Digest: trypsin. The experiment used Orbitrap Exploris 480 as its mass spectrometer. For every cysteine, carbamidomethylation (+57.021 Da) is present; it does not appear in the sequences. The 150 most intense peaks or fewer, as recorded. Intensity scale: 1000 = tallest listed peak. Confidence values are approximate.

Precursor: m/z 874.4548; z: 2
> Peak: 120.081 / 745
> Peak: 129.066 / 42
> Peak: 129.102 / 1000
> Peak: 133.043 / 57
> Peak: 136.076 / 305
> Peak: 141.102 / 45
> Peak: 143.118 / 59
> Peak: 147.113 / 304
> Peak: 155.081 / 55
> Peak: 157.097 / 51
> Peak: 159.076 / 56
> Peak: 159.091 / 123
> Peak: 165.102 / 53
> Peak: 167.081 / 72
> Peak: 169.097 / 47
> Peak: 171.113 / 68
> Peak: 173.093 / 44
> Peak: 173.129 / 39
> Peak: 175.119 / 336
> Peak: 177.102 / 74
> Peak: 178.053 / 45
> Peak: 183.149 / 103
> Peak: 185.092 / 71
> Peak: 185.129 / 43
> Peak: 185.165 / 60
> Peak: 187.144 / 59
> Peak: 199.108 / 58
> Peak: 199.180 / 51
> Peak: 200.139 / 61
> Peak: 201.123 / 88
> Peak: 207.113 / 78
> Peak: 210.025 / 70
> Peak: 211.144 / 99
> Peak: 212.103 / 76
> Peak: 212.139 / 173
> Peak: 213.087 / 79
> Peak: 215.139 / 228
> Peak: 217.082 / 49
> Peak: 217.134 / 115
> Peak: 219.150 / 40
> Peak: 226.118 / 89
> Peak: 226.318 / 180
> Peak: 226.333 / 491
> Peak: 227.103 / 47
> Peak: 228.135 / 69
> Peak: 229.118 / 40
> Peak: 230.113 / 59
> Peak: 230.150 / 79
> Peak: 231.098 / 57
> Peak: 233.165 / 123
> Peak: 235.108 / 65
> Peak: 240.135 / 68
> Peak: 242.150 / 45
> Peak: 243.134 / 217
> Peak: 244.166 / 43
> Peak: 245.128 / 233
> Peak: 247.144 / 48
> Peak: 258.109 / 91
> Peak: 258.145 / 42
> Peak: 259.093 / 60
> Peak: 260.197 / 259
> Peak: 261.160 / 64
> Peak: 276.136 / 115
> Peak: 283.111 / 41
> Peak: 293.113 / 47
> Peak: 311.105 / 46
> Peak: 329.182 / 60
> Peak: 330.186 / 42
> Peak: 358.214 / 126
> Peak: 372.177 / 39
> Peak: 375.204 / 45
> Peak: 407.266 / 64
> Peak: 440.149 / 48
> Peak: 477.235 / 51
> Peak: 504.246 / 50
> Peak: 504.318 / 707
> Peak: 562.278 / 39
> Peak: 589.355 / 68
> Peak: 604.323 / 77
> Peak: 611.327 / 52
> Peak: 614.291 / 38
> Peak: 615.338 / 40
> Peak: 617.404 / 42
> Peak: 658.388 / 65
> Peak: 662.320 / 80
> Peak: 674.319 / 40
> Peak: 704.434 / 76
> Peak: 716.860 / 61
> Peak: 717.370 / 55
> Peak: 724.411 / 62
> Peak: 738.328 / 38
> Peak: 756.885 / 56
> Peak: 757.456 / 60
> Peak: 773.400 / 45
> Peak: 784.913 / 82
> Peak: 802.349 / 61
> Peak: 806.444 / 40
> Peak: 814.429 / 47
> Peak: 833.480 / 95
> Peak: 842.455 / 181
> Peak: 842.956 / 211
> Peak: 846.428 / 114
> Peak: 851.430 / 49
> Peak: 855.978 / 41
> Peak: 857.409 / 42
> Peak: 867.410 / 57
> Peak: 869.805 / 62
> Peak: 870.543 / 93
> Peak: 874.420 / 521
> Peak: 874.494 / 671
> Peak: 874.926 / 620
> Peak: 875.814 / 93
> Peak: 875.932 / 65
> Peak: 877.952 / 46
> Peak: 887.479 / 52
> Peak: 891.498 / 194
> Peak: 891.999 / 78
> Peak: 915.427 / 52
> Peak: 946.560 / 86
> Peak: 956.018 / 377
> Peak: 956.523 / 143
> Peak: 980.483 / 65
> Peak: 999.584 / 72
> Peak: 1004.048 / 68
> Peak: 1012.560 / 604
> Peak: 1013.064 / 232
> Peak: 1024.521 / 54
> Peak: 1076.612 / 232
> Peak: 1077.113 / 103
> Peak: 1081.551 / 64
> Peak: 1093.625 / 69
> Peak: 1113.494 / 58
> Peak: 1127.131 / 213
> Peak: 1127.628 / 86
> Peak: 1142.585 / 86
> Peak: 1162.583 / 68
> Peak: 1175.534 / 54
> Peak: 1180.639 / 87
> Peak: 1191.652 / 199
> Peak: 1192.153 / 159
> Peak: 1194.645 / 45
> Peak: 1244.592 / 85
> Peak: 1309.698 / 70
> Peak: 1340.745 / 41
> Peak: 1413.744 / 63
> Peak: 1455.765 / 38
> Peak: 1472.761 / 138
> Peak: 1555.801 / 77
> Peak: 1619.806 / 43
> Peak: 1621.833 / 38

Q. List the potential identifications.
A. KM(ox)YESFIESLPFLK [very high]

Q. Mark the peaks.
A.
y1 147.113
y2 260.197
y3 407.266
y4 504.318
y5 617.404
y6 704.434
y7 833.480
y8 946.560
y9 1093.625
y10 1180.639
y11 1309.698
y12 1472.761
y13 1619.806
b2 276.136
b6 802.349
b7 915.427
b10 1244.592
y1-H2O 129.102
y9-NH3 1076.612
y12-NH3 1455.765
y13-CH4SO 1555.801
b2-CH4SO 212.139
b3-CH4SO 375.204
b4-CH4SO 504.246
b7-CH4SO 851.430
b9-H2O 1113.494
b10-NH3++ 614.291
b11-H2O++ 662.320
parent-CH4SO++ 842.455
int(LPF) 358.214
int(M(ox)YE) 440.149
int(ESFI) 477.235
imm(F) 120.081
imm(Y) 136.076
parent-CH4SO++ isotope 842.956

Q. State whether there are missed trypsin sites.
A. The sequence shows 1: after K1.

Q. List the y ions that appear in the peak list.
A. y1, y2, y3, y4, y5, y6, y7, y8, y9, y10, y11, y12 and y13.

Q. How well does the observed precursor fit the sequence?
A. We calculate m/z 874.4524, so the error is +2.7 ppm.